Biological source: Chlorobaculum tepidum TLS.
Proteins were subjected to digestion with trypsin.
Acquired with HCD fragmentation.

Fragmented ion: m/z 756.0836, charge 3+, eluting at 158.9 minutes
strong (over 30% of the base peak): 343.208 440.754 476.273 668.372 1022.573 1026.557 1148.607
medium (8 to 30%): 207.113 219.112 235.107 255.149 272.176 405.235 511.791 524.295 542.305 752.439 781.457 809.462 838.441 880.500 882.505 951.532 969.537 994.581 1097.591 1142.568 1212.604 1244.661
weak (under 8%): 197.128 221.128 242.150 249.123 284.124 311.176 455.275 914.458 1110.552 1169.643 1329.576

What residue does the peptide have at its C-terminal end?
Arginine (R)

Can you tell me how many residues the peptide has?
It contains 23 residues.

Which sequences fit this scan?
RANISPLGAAAFAGSTLPLDPAR
Confidence in the match: almost certain, 99%

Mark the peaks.
219.11: internal AF
242.15: internal LGA
284.12: internal DPA
311.18: b(6)-H2O^2
343.21: y(3)
405.24: b(8)^2
440.75: b(9)^2
455.28: b(4)
476.27: b(10)^2
511.79: b(11)^2
524.30: b(5)-H2O
542.31: b(5)
668.37: y(6)
752.44: b(7)
781.46: y(7)
809.46: b(8)
880.50: b(9)
882.51: y(8)
951.53: b(10)
969.54: y(9)
994.58: a(11)
1022.57: b(11)
1026.56: y(10)
1097.59: y(11)
1169.64: b(12)
1244.66: y(12)

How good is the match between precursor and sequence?
From the calculated m/z, 756.0816, an error of +2.6 ppm follows.

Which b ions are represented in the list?
b4, b5, b7, b8, b9, b10, b11 and b12.